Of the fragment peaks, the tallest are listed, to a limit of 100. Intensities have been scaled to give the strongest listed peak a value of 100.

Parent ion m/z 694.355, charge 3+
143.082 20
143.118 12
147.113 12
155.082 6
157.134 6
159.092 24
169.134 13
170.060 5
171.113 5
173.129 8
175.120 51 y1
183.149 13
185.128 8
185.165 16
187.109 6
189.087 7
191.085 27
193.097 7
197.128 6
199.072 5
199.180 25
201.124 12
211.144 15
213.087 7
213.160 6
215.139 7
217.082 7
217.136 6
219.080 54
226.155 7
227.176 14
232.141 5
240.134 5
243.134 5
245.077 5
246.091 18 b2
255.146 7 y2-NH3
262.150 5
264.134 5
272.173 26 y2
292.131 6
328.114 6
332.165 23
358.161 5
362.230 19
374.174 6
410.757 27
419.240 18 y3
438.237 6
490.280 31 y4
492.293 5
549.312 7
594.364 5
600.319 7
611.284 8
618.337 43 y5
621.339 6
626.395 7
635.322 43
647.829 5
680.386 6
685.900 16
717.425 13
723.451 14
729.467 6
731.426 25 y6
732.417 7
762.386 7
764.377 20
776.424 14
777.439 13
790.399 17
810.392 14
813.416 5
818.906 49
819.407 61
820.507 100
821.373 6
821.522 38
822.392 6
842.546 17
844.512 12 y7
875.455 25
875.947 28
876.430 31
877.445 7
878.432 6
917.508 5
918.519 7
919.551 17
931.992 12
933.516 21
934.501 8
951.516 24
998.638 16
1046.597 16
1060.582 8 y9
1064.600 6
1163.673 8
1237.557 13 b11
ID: MNPEHVALESELLQAFPR (0.99)
Theoretical neutral mass: 2080.0412 Da
Intensity explained: 17%
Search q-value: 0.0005
Measured neutral mass: 2080.043 Da
Order taken from the database: M1-N2, P3-E9, S10-E11

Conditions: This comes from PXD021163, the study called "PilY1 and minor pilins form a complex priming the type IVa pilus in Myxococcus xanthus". Species sampled: Myxococcus xanthus DK 1622. Sample details: strain: DK1622 derivative. The sample was digested using trypsin. MS used: Q Exactive.